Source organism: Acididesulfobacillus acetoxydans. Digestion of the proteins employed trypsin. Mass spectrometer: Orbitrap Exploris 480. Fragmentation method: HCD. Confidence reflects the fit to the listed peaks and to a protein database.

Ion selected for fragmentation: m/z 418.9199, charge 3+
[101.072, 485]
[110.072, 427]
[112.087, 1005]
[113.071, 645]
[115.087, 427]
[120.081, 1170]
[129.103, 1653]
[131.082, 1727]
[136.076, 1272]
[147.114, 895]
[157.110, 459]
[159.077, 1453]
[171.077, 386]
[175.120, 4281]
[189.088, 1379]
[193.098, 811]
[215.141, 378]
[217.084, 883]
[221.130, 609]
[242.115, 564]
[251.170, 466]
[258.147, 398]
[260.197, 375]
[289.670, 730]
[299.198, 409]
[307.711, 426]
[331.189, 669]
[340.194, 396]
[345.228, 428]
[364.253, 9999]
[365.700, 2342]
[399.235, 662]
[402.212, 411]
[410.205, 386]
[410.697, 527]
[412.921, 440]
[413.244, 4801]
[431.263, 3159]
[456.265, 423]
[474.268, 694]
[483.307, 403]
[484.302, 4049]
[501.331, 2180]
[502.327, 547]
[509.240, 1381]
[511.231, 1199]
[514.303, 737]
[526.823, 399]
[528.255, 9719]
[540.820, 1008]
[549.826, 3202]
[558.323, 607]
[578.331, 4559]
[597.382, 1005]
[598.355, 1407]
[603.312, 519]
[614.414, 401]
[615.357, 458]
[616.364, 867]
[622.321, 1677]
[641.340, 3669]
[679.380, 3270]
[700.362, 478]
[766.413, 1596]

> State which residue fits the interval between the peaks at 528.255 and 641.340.
A difference of 113.085 is observed; it matches leucine or isoleucine (L/I), residue mass 113.084.

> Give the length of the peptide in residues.
11 residues.

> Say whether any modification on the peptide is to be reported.
No modifications to list.

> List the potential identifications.
RANADLIGLRR
Probability: 99%

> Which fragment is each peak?
y6²⁺ (364.25) | b5 (528.26) | precursor-NH3³⁺ (413.24) | y1 (175.12) | y4-NH3 (484.30) | b6 (641.34) | y10²⁺ (549.83) | y4 (501.33) | b5-NH3 (511.23) | b10²⁺ (540.82) | R-NH3 immonium (112.09) | y5-NH3 (597.38) | y9²⁺ (514.30) | y4²⁺ (251.17) | y1-H2O (157.11) | precursor-H2O³⁺ (412.92) | y5²⁺ (307.71) | y5-NH3²⁺ (299.20) | y5 (614.41)
Likely also present: ASTFGNLK [z=2] - y1 (147.11) | b2 (159.08) | y2 (260.20) | y4 (431.26) | y5 (578.33) | y6 (679.38) | y7 (766.41)